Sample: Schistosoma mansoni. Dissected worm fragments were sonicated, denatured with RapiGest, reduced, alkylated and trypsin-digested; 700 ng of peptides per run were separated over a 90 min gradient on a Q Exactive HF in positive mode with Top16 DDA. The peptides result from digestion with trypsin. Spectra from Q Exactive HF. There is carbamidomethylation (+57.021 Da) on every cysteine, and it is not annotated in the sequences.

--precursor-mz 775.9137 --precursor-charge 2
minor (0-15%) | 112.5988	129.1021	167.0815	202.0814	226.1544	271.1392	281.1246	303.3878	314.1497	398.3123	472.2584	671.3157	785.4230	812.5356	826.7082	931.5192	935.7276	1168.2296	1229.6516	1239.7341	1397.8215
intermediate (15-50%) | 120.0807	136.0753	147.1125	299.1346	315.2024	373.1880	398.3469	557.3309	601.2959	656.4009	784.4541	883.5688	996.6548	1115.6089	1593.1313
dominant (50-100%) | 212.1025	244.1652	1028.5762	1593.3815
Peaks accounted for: 147.1125 [y1 +K], 244.1652 [y2 +P], 315.2024 [y3 +A], 557.3309 [y5 +EI], 656.4009 [y6 +V], 784.4541 [y7 +Q], 931.5192 [y8 +F], 1028.5762 [y9 +P], 1115.6089 [y10 +S], 1229.6516 [y11 +N], 129.1021 [y1-H2O], 226.1544 [y2-H2O], 202.0814 [internal-NS], 212.1025 [internal-PN], 281.1246 [internal-PNS-H2O], 299.1346 [internal-PNS], 373.1880 [internal-PFQ], 472.2584 [internal-PFQV], 601.2959 [internal-PFQVE], 671.3157 [internal-PNSPFQ], 120.0807 [Imm-F]
Sequences that fit:
  (pyro)-QIPNSPFQVEIAPK (prob. 99%)
Theoretical neutral mass: 1549.8140 Da; Mass error: -0.8 ppm; Intensity explained: 66%; Cleavages seen: 10 of 13; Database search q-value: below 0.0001